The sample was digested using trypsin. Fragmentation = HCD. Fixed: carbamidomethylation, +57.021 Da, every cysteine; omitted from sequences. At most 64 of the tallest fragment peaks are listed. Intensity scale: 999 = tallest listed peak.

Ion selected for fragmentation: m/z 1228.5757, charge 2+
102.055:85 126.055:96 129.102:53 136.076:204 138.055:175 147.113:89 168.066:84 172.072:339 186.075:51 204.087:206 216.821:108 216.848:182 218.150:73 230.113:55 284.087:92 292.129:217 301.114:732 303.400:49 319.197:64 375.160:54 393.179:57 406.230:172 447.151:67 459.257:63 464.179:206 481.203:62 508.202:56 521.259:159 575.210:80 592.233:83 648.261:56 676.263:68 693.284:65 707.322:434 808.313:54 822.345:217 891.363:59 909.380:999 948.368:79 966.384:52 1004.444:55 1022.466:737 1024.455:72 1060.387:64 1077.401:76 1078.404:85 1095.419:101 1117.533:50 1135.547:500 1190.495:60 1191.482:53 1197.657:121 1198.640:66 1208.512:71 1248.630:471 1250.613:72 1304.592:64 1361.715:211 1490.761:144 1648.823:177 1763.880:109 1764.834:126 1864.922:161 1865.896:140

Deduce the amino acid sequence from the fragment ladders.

Converting the precursor at m/z 1228.5757 (2+) to neutral mass gives 2455.137 Da.

y ladder, starting at 19.018 for water plus a proton, read from the C-terminus:
y1 147.113: +128.095 = K
y2 218.150: +71.037 = A
y3 319.197: +101.047 = T
y4 406.230: +87.033 = S
y5 521.259: +115.029 = D
y ion 707.322: +186.063 = a gap, perhaps W, or A + D, or E + G
y ion 822.345: +115.023 = D
y ion 909.380: +87.035 = S
y ion 1022.466: +113.086 = L/I
y ion 1135.547: +113.081 = L/I
y ion 1248.630: +113.083 = L/I
y ion 1361.715: +113.085 = L/I
y ion 1490.761: +129.046 = E
y ion 1648.823: +158.062 = a gap, perhaps A + S, or G + T
The last y ion falls 807.32 short of MH+, which corresponds to a gap that this step does not resolve

b series, read from the N-terminus, starting from a proton (1.007):
b2 172.072: +171.065 = a gap, perhaps G + N
b3 301.114: +129.042 = E
b4 464.179: +163.065 = Y
b5 592.233: +128.054 = Q
b6 693.284: +101.051 = T
b7 808.313: +115.029 = D
b9 966.384: +158.071 = a gap, perhaps A + S, or G + T
b10 1095.419: +129.035 = E
b11 1208.512: +113.093 = L/I

The steps fix [gap 171.065]EYQTD[gap 158.071]ELLLLSD[gap 186.063]DSTAK, where a mass stands for residues that they leave open. Any L could be I.

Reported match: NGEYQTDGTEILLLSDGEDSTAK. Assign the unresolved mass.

171.065: NG, 171.064 by calculation
158.071: GT, 158.069 by calculation
186.063: GE, 186.064 by calculation
Total: 2455.124 Da calculated, 2455.137 Da from the precursor.

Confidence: almost certain, 99%
Assignments: 102.055 immonium E; 129.102 y1-H2O; 136.076 immonium Y; 147.113 y1; 172.072 b2; 218.150 y2; 230.113 internal QT; 284.087 b3-NH3; 292.129 internal YQ; 301.114 b3; 319.197 y3; 393.179 internal YQT; 406.230 y4; 447.151 b4-NH3; 464.179 b4; 508.202 internal YQTD; 521.259 y5; 575.210 b5-NH3; 592.233 b5; 676.263 b6-NH3; 693.284 b6; 707.322 y7; 808.313 b7; 822.345 y8; 891.363 y9-H2O; 909.380 y9; 948.368 b9-H2O; 966.384 b9; 1004.444 y10-H2O; 1022.466 y10; 1077.401 b10-H2O; 1078.404 b10-NH3; 1095.419 b10; 1117.533 y11-H2O; 1135.547 y11; 1190.495 b11-H2O; 1191.482 b11-NH3; 1208.512 b11; 1248.630 y12; 1361.715 y13; 1490.761 y14; 1648.823 y16; 1864.922 y18